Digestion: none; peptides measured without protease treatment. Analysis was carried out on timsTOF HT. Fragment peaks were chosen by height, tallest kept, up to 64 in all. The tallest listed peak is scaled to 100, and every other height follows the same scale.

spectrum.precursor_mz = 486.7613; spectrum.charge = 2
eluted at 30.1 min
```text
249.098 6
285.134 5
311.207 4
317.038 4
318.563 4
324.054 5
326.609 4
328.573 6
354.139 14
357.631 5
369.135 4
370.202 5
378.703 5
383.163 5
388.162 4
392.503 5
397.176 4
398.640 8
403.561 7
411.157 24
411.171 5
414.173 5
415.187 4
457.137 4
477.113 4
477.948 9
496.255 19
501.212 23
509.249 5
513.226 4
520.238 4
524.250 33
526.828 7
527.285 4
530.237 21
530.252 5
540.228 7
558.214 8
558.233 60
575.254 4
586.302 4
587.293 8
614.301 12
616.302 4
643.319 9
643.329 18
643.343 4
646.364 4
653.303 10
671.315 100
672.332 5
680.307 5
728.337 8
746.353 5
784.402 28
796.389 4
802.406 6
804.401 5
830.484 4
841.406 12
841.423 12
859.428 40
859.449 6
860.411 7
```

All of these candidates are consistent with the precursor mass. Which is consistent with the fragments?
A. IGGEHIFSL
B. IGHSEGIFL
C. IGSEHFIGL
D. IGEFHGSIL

Select C (IGSEHFIGL).

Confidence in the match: 99%
Annotation: 354.14 [SEH internal], 496.26 [a5], 501.21 [SEHF internal], 524.25 [b5], 643.32 [a6], 653.30 [b6-H2O], 671.32 [b6], 784.40 [b7], 802.41 [y7], 841.42 [b8], 859.43 [y8]